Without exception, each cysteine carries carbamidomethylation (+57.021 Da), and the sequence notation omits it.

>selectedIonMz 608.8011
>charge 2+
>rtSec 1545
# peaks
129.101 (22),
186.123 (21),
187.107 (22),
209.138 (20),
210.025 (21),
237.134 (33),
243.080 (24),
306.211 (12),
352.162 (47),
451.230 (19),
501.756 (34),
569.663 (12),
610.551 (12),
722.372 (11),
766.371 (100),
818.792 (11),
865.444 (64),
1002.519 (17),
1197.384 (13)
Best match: DVHVFEESVR
Reliability: 90%
Formula: C53H81N15O18
Monoisotopic mass: 1215.5884 Da
Precursor error: -0.6 ppm
Explained intensity: 66%
Bonds covered: 3 of 9
Measured neutral mass: 1215.588 Da
Interpreted peaks:
* 187.107 = a2
* 209.138 = internal VH-CO
* 237.134 = internal VH
* 352.162 = b3
* 451.230 = b4
* 501.756 = y8 2+
* 766.371 = y6
* 865.444 = y7

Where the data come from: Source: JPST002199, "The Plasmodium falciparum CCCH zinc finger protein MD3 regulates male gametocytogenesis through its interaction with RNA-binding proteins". Sample conditions: organism: Plasmodium falciparum. The proteins were cleaved with trypsin. Fragmentation was done with HCD.